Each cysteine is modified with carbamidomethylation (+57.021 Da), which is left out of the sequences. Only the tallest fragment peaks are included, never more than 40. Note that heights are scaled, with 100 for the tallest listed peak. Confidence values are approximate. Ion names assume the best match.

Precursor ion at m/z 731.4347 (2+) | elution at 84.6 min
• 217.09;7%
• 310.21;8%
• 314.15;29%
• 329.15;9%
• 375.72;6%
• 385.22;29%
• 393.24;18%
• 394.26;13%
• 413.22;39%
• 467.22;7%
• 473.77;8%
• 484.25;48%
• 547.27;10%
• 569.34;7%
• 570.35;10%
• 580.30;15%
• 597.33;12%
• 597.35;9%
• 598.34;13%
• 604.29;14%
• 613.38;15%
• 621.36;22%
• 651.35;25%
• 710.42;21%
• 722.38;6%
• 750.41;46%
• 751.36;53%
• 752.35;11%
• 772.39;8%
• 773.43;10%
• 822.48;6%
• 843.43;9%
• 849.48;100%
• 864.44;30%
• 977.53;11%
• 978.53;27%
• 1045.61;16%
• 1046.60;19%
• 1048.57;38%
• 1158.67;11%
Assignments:
| m/z | ion |
|---|---|
| 613.38 | y(6) |
| 467.22 | b(4) |
| 580.30 | b(5) +L |
| 651.35 | b(6) +A |
| 750.41 | b(7) +V |
| 849.48 | b(8) +V |
| 473.77 | b(9)²⁺ +P |
| 1045.61 | b(10) +V |
| 1158.67 | b(11) +L |
| 621.36 | b(12)-H2O²⁺ |
| 310.21 | int. PVL |
| 1046.60 | b(10) iso1 |
Ranked matches: {"TDLHLAVVPVLTAL": "high, 99%"}
Modifications: none | Explained intensity: 37% | Bond coverage: 8 of 13 | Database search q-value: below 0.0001 | Protein: Tuberin (TSC2, P49815) | Protein positions: 760-773 | Precursor neutral mass: 1460.855 Da | Peptide ends: one end was not made by the enzyme | Order not shown by the fragments: T1-H4, T12-L14

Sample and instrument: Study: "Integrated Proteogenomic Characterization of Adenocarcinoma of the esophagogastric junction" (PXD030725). Species: Homo sapiens. Sample conditions: material: esophagogastric junction tissue. Digestion protease: trypsin. Instrument for these spectra: autoflex.